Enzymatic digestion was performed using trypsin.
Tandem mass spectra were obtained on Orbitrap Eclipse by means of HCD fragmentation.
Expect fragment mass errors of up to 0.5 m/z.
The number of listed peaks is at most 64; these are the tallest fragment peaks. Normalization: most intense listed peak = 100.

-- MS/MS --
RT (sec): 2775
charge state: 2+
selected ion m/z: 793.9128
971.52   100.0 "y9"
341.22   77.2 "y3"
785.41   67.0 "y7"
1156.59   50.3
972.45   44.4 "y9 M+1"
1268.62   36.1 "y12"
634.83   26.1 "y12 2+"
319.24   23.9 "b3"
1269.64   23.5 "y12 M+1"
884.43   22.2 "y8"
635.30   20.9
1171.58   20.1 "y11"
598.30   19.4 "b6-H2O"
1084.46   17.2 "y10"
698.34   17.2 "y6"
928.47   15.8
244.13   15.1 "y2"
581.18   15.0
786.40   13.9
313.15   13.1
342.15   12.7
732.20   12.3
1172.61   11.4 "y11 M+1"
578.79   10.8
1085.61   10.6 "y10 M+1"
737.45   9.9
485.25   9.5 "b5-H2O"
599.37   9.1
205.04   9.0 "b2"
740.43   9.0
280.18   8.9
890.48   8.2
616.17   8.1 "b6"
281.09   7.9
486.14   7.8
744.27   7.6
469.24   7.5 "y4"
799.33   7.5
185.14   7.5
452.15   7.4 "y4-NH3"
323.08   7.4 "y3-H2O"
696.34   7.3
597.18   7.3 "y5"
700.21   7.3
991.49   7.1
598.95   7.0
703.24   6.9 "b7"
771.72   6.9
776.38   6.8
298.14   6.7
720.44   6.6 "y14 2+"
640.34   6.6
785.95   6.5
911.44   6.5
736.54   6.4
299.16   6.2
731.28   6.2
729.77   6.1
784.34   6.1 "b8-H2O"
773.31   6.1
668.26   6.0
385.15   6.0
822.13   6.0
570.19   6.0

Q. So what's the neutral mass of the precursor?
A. The m/z less the proton mass (1.00728), all multiplied by 2, is 1585.811 Da.

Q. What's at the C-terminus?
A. K, that is, lysine.

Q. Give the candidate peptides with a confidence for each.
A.
1. FGNPSISVSTQQPPK | 99%